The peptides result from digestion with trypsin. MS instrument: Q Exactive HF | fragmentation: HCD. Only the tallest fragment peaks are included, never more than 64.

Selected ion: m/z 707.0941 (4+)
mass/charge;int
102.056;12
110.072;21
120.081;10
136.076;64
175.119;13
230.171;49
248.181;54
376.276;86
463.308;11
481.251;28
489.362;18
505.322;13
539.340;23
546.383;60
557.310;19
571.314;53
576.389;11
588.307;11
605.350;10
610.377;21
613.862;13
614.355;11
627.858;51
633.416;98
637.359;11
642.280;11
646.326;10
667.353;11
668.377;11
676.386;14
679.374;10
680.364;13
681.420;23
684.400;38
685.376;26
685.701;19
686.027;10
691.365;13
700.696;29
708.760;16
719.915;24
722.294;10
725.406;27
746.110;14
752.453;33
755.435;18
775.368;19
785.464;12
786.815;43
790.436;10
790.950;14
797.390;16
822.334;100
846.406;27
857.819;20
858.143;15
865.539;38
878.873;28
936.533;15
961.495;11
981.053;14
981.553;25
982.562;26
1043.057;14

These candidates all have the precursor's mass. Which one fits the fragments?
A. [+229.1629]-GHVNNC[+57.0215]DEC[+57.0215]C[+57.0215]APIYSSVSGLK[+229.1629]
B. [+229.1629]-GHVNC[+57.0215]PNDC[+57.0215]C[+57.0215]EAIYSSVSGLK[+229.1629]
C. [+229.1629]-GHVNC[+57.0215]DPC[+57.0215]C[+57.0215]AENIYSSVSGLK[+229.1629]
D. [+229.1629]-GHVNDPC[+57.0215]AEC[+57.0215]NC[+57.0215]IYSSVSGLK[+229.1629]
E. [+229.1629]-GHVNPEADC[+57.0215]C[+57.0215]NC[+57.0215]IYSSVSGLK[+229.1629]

(B)

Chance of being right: 99%
Peak identities:
| m/z | ion |
|---|---|
| 822.334 | b12++ |
| 633.416 | y4 |
| 376.276 | y1 |
| 136.076 | imm Y |
| 546.383 | y3 |
| 230.171 | tag ion |
| 786.815 | b11++ |
| 878.873 | b13++ |
| 110.072 | imm H |
| 489.362 | y2 |
| 797.390 | b5 |
| 102.056 | imm E |
| 637.359 | b4 |
| 642.280 | b9++ |
| 722.294 | b10++ |